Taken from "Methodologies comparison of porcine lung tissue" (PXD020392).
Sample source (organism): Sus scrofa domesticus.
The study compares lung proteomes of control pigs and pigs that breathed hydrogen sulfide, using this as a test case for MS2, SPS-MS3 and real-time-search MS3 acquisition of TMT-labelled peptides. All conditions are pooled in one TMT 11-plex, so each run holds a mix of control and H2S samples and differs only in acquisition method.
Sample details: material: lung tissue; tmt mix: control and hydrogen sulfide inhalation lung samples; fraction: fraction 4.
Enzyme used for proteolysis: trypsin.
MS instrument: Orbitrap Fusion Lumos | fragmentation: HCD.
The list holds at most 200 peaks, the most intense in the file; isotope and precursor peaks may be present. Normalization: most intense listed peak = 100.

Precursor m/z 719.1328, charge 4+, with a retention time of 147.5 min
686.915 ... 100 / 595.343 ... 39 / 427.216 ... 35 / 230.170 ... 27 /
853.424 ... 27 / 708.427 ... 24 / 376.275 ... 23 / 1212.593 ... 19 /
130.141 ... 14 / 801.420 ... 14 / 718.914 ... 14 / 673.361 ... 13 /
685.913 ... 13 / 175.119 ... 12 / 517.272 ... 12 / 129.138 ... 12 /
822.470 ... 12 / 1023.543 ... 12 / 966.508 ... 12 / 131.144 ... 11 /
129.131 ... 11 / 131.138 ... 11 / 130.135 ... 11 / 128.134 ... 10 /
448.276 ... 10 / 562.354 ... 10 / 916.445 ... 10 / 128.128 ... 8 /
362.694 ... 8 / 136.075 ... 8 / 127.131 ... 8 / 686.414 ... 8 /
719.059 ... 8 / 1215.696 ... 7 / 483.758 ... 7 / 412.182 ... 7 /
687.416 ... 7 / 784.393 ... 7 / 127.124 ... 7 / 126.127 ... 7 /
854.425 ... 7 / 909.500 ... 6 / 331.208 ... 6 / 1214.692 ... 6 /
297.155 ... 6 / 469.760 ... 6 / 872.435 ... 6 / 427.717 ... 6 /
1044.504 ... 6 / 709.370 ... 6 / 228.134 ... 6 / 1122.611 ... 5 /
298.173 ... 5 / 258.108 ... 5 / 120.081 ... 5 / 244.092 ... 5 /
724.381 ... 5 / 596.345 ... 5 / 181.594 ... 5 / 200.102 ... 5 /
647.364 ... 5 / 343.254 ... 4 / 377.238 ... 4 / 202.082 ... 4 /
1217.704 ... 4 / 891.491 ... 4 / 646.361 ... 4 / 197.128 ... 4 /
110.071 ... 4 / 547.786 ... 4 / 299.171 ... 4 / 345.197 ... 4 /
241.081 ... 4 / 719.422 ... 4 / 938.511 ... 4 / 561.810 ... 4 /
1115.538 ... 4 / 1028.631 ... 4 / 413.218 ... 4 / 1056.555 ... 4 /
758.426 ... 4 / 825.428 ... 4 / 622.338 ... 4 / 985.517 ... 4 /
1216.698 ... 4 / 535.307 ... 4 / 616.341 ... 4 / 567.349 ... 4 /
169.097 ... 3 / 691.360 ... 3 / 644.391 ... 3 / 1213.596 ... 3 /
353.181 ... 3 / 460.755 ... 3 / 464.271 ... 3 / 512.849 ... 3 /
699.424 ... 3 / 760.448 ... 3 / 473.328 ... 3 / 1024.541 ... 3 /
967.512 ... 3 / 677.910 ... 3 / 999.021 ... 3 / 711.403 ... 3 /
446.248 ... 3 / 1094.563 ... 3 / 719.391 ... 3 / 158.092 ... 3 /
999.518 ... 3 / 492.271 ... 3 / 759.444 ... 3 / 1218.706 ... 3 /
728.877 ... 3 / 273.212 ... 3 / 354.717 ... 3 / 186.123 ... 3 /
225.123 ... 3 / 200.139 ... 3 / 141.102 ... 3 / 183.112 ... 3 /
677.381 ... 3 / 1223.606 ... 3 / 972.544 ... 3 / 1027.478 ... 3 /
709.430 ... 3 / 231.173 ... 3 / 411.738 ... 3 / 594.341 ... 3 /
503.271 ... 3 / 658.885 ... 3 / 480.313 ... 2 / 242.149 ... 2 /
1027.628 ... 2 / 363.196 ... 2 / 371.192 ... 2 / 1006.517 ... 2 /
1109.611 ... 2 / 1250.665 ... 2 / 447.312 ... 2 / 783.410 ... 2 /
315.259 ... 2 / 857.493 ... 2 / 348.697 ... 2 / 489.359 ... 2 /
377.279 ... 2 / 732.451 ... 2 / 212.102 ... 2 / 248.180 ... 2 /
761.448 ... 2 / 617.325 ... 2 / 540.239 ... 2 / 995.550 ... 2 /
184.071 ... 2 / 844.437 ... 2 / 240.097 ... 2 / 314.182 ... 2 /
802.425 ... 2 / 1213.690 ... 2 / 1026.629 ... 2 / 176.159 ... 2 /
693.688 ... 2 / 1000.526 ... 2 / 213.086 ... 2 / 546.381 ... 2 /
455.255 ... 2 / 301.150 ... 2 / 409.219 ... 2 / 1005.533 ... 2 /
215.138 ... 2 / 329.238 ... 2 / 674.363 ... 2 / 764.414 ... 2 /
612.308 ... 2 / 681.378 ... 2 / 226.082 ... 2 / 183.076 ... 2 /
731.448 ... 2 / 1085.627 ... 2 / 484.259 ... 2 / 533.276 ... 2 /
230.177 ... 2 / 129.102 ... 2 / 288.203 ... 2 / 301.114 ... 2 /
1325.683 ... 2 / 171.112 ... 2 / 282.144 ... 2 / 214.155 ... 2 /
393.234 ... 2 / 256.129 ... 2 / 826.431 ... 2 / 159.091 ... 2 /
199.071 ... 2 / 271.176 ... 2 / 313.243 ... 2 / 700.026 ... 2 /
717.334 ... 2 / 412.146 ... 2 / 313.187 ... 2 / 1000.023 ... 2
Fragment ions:
175.119  y1
331.208  y3
517.272  y5
616.341  y6
673.361  y7
801.420  y8
916.445  y9
1044.504  y10
1115.538  y11
1212.593  y12
1325.683  y13
377.238  b1
448.276  b2
595.343  b3
708.427  b4
822.470  b5
909.500  b6
1023.543  b7
1122.611  b8
1250.665  b9
158.092  y1-NH3
314.182  y3-NH3
783.410  y8-H2O
784.393  y8-NH3
1027.478  y10-NH3
891.491  b6-H2O
1005.533  b7-H2O
1006.517  b7-NH3
567.349  a3
995.550  a7
226.082  int. GEG-H2O
244.092  int. GEG
297.155  int. PAQ
299.171  int. QVA
301.114  int. DQG
301.150  int. SNV
313.187  int. AQL
412.182  int. PAQD
540.239  int. PAQDQ
120.081  F immonium
230.170  intact tag
126.127  tag reporter
127.124  tag reporter
127.131  tag reporter
128.128  tag reporter
128.134  tag reporter
129.131  tag reporter
129.138  tag reporter
130.135  tag reporter
130.141  tag reporter
131.138  tag reporter
131.144  tag reporter
231.173  intact tag iso1
596.345  b3 iso1
674.363  y7 iso1
709.430  b4 iso1
802.425  y8 iso1
1024.541  b7 iso1
1213.596  y12 iso1
Potential peptides:
1) [+229.1629]-FAFINSNVQVAQLPAQDQGVGEGVR, probability 0.99
PTMs: a TMT 6/10/11-plex tag on the N-terminus; Matched intensity: 40%; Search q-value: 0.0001; From protein: Elastase, neutrophil expressed (ELANE, A0A8D1C199); Position in protein: 126-150; Organism: Sus scrofa